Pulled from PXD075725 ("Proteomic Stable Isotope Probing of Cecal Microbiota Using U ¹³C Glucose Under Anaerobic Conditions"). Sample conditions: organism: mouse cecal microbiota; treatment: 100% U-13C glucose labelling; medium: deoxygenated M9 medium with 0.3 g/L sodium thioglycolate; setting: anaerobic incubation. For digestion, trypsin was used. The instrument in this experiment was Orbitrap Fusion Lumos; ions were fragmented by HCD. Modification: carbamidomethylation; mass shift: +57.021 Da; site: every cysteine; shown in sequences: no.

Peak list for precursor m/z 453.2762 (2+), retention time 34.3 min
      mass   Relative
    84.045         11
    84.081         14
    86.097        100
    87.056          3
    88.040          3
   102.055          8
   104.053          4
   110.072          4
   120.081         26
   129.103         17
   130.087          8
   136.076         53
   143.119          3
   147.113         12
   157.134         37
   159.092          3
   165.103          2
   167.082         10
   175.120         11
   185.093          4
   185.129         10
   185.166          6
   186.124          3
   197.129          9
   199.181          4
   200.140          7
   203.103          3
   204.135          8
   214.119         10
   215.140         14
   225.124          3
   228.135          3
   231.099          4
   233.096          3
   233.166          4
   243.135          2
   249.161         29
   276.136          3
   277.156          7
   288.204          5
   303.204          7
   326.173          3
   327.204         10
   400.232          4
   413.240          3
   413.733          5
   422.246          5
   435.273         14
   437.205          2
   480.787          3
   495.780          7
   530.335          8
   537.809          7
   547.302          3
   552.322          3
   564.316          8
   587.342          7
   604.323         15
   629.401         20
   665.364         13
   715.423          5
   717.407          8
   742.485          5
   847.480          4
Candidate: YLVNIVGK (confident, 99%)
Modifications: none | Formula: C43H72N10O11 | Monoisotopic mass: 904.5382 Da | Mass error: -0.4 ppm | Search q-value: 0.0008
Labelled peaks:
86.097,immonium L/I
136.076,immonium Y
249.161,a2
629.401,y6
129.103,y1-18
84.081,immonium K-17
147.113,y1
327.204,int LVN
214.119,int VN
130.087,y1-17
204.135,y2
530.335,y5
277.156,b2
303.204,y3
200.140,int NI-28
742.485,y7
87.056,immonium N
228.135,int NI
186.124,y2-18